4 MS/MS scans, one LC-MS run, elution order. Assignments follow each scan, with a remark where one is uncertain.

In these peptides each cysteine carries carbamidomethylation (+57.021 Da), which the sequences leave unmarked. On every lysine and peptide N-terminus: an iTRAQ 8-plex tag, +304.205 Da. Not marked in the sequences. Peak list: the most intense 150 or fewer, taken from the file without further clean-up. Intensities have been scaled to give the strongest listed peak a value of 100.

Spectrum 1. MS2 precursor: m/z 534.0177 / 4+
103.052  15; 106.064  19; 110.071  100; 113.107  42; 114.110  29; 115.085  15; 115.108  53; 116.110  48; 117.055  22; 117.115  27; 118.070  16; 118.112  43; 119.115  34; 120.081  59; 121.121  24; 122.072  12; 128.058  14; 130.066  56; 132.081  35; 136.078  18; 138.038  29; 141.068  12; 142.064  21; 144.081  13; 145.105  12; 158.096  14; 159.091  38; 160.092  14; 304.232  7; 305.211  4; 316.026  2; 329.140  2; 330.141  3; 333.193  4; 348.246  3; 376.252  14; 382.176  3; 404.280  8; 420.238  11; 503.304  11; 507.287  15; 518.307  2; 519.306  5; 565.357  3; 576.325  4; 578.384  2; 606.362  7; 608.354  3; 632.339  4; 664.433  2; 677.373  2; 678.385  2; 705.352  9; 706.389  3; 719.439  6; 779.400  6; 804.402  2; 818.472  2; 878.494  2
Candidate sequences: unknown

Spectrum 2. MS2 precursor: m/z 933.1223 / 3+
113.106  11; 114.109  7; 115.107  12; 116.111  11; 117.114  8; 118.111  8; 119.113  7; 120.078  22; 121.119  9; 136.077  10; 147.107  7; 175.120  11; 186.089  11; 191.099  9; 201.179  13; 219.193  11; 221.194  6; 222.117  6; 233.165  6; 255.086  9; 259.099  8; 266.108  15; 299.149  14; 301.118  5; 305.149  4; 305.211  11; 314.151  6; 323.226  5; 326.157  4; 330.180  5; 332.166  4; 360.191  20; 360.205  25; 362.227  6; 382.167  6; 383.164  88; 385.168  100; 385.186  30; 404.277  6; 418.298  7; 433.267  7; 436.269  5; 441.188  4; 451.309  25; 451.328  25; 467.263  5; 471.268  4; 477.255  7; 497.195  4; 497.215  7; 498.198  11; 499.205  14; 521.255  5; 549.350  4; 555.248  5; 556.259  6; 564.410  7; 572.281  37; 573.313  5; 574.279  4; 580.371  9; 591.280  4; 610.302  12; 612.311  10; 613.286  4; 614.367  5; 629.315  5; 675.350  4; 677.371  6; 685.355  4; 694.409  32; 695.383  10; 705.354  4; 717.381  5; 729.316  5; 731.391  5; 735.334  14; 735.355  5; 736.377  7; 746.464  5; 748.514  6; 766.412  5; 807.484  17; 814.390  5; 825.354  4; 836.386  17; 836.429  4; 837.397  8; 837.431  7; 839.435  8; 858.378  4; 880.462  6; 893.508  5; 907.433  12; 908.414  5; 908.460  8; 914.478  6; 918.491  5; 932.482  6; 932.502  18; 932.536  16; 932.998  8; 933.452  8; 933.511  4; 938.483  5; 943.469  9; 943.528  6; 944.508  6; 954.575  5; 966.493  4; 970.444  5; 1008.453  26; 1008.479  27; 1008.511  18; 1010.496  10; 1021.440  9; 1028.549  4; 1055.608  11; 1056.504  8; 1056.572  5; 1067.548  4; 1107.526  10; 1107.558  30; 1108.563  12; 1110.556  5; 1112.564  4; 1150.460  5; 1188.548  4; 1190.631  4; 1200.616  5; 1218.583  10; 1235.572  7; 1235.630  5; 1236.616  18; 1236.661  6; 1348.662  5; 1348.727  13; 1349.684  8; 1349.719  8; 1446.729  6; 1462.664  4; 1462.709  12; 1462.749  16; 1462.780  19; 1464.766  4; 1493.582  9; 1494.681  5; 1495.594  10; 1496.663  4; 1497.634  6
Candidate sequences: no confident match

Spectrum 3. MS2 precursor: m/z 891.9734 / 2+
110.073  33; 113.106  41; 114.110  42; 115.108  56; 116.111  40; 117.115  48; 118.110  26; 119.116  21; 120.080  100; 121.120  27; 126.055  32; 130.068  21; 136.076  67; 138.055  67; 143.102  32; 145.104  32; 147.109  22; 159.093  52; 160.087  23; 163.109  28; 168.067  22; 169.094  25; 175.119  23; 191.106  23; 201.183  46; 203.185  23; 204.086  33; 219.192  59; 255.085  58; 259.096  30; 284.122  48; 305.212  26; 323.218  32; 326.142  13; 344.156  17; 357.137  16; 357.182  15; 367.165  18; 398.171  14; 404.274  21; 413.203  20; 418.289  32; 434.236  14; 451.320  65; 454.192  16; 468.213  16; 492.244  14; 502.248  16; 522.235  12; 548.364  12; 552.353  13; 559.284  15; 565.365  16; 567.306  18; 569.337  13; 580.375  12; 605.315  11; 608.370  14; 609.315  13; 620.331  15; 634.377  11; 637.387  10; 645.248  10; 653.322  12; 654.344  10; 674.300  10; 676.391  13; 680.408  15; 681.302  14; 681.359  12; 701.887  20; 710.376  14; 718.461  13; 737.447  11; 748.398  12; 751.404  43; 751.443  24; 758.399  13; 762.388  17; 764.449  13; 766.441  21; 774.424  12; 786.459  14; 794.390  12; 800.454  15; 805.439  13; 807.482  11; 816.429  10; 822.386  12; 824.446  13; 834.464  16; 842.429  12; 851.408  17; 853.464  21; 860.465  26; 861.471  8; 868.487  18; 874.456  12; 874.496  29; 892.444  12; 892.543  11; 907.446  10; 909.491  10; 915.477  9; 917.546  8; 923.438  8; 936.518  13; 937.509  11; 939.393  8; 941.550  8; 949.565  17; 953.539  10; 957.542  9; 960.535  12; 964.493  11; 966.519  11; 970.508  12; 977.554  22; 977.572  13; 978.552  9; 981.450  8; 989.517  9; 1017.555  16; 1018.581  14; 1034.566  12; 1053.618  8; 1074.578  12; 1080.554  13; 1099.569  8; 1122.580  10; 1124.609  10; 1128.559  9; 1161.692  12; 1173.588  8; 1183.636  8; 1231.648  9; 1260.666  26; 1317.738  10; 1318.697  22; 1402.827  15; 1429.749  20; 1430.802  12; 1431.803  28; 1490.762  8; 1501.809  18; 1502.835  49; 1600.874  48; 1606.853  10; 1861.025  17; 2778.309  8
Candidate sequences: no peptide assigned

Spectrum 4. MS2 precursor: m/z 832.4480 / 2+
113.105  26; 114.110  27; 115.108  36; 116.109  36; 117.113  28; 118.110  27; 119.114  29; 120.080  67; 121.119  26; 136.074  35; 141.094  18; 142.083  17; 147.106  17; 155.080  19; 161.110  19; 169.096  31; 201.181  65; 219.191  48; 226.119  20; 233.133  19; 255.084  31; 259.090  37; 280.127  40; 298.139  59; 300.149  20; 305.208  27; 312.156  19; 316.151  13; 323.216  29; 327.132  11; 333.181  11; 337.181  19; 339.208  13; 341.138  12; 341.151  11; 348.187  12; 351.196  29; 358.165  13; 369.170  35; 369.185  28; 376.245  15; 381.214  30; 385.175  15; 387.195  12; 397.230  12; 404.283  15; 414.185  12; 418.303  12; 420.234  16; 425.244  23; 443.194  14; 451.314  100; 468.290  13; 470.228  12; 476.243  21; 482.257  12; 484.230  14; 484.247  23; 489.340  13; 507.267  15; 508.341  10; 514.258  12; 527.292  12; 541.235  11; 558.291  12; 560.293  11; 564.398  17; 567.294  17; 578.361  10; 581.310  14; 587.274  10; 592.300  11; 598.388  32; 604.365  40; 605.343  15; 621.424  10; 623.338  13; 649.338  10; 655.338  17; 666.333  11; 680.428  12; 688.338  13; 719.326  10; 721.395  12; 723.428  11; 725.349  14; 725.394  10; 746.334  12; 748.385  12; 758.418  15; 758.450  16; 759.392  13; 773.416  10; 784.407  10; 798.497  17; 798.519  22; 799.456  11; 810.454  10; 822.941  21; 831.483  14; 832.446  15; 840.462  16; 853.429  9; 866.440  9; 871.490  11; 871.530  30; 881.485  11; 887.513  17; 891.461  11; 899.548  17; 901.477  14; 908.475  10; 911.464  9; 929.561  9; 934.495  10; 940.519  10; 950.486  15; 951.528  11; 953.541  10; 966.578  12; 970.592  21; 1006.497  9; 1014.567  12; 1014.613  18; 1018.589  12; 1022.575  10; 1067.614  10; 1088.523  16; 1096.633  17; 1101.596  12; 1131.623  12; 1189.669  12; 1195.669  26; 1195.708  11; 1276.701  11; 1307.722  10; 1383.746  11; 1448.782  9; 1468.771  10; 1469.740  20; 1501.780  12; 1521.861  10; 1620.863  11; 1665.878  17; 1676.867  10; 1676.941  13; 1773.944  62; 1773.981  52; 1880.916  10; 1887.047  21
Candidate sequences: no peptide assigned

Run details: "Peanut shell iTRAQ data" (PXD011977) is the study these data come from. The sample derives from Arachis hypogaea. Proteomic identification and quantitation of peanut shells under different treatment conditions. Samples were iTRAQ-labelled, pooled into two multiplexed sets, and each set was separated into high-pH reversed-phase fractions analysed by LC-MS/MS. Sample conditions: run type: fraction series; material: shell; extract: high-pH reversed-phase peptide fraction; itraq channels: mixed treatment conditions. Digestion protease: trypsin. Note that the instrument was TripleTOF 5600.